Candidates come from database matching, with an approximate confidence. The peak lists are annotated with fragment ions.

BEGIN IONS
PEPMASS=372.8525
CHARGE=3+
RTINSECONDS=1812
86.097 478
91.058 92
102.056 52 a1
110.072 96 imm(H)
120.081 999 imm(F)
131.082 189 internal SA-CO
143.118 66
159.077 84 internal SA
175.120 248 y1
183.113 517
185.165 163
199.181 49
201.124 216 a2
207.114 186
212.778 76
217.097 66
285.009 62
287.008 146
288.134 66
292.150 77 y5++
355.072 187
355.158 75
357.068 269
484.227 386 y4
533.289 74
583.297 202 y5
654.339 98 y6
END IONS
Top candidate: EVFSAVGHDR [90%]
Molecular formula: C48H73N15O16
Monoisotopic mass: 1115.5360 Da
Precursor mass error: -0.3 ppm
Bond coverage: 4 of 9
Measured neutral mass: 1115.536 Da
Residues whose order the peaks leave open: E1-S4, G7-D9

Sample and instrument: The sample was prepared from Microbacterium sp. Sample details: strain: Viu2A. The digesting enzyme was trypsin. Mass spectrometer used: Q Exactive HF.